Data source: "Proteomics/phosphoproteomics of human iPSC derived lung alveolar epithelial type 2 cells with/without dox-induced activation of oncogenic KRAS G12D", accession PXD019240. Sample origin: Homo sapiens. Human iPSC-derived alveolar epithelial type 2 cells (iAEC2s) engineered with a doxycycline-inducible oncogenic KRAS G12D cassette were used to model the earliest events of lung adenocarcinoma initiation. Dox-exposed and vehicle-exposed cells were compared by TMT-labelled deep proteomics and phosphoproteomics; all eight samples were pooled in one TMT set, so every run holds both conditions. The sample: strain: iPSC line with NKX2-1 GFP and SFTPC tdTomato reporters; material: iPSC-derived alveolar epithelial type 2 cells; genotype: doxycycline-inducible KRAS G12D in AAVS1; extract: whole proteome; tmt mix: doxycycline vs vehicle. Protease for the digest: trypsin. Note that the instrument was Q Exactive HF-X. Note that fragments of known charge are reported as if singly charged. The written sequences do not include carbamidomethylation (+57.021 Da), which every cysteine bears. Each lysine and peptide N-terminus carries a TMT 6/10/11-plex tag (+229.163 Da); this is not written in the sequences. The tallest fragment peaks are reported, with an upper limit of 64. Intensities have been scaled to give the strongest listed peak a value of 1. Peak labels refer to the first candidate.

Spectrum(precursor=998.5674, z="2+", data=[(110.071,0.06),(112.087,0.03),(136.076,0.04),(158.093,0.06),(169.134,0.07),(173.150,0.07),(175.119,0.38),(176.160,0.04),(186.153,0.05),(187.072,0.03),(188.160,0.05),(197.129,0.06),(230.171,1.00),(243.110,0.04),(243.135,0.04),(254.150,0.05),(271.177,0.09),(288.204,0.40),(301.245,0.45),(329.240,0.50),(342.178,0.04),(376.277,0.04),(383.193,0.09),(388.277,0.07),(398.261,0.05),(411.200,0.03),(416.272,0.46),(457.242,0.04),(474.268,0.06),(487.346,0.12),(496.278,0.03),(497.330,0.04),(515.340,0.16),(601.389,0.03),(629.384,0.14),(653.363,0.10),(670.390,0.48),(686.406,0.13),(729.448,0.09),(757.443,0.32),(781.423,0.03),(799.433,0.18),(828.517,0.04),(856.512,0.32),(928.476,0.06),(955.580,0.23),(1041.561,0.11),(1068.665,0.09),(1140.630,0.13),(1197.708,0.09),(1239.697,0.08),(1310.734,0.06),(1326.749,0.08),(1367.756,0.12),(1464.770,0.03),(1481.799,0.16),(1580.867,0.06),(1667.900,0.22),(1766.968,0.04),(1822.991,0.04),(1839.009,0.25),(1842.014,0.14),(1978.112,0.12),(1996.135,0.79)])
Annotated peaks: y1 +R (175.119); y2 +L (288.204); y4 +GE (474.268); y6 +PV (670.390); y7 +E (799.433); y8 +E (928.476); y9 +L (1041.561); y10 +V (1140.630); y11 +V (1239.697); y12 +A (1310.734); y13 +G (1367.756); y14 +N (1481.799); y15 +V (1580.867); y16 +S (1667.900); b1 +V (329.240); b2 +S (416.272); b3 +V (515.340); b4 +N (629.384); b5 +G (686.406); b6 +A (757.443); b7 +V (856.512); b8 +V (955.580); b9 +L (1068.665); b10 +E (1197.708); b11 +E (1326.749); y1-NH3 (158.093); y2-NH3 (271.177); y4-NH3 (457.242); y6-NH3 (653.363); y7-H2O (781.423); y14-NH3 (1464.770); b2-H2O (398.261); b3-H2O (497.330); a1 (301.245); a2 (388.277); a3 (487.346); a4 (601.389); a6 (729.448); a7 (828.517); precursor (1996.135); int PV-CO (169.134); int GE (187.072); int PV (197.129); int NGA (243.110); int LE (243.135); int PVG (254.150); int VNGA (342.178); int EPVG (383.193); int PVGEL (496.278); R-NH3 immonium (112.087); intact tag (230.171)
Best candidate: VSVNGAVVLEEPVGELR - high, 99%
Formula: C85[13C]4H151N22[15N]O28
Calculated monoisotopic mass: 1995.1203 Da
Error: -0.0 ppm
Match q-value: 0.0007
Source protein: Phosphoribosylformylglycinamidine synthase (PFAS, O15067)
Location: 992-1008